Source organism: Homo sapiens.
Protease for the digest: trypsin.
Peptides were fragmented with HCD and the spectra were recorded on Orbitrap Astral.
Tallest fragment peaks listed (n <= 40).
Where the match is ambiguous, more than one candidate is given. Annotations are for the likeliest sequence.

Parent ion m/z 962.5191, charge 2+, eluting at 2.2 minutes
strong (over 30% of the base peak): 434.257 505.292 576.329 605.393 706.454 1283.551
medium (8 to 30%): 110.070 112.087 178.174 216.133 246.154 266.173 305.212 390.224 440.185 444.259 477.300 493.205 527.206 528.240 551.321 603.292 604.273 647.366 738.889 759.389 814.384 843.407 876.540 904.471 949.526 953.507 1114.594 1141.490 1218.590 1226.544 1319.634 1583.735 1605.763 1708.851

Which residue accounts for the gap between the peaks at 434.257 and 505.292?
The difference is 71.035, which corresponds to alanine (A), residue mass 71.037.

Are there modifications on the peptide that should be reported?
The answer is yes: a TMTpro tag on the N-terminus and a TMTpro tag on K14.

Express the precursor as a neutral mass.
Evaluating 2 × (m/z − 1.00728) gives 1923.024 Da.

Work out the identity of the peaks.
[(605.39, "y3"), (949.53, "y7"), (434.26, "b1"), (505.29, "b2"), (576.33, "b3"), (647.37, "b4"), (904.47, "b6"), (1218.59, "b10"), (1319.63, "b11"), (477.30, "a2"), (953.51, "prec-H2O++"), (305.21, "whole tag")]

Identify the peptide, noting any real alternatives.
(tmtpro)-EAAAQEAGADTPGK(tmtpro), 99%

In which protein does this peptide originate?
Formin-like protein 1 (FMNL1, O95466), residues 1010 to 1023.